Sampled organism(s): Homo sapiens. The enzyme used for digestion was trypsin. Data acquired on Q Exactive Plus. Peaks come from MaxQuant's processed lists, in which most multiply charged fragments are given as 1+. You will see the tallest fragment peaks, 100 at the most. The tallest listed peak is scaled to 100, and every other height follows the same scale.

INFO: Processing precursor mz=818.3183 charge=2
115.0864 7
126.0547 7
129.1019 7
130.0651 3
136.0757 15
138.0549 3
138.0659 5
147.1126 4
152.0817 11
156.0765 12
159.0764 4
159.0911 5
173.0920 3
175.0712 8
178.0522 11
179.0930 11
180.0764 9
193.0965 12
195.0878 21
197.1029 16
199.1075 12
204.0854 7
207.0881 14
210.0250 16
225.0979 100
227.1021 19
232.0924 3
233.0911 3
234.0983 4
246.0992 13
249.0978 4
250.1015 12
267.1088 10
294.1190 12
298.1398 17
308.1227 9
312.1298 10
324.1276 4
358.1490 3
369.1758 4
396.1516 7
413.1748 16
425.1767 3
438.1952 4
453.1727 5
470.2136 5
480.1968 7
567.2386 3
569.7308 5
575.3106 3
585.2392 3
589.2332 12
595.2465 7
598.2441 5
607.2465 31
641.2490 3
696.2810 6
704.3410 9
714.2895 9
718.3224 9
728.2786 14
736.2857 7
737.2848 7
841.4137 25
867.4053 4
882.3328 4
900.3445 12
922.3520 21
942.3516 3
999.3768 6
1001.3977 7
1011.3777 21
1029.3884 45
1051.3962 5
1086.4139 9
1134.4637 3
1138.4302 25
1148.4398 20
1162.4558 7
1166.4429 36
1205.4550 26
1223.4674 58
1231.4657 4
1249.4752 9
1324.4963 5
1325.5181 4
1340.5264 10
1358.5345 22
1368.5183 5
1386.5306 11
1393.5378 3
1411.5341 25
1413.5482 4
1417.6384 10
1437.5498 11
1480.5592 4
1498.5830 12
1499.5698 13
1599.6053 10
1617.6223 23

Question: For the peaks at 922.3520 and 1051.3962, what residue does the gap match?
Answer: Peak-to-peak difference 129.0442; matches glutamate (E), residue mass 129.0426.

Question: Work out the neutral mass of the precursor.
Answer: Neutral mass: 1634.622 Da; formula: (m/z − 1.00728) × 2.

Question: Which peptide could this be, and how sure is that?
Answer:
1. HSSWSEGEEHGYSSG [99%]

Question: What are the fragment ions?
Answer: 225.10 b2+, 1223.47 b11+, 1029.39 b9+, 1166.44 b10+, 607.25 y6+, 1205.46 b11-H2O+, 1138.43 y11+, 1411.53 y13+, 1358.53 a12+, 922.35 y9+, 195.09 HG internal, 1011.38 b9-H2O+, 1148.44 b10-H2O+, 197.10 a2+, 136.08 imm(Y), 207.09 b2-H2O+, 728.28 b13-H2O++, 1498.58 y14+, 900.34 b8+, 250.10 y3+, 294.12 b3-H2O+, 589.23 y6-H2O+, 1386.53 b12+, 267.11 EH internal, 312.13 b3+, 308.12 GYS internal, 714.29 b6+, 175.07 SS internal, 1001.40 a9+, 737.28 b13++, 396.15 EEH internal, 480.20 b4-H2O+, 736.29 y7+, 159.09 imm(W), 1051.40 y10+, 1324.50 y12+, 1368.52 b12-H2O+, 453.17 GEEH internal, 324.13 EHG internal, 249.10 EH-H2O internal, 882.33 b8-H2O+, 1480.56 y14-H2O+, 358.15 HGY internal, 585.24 b5+, 232.09 y3-H2O+, 1393.54 y13-H2O+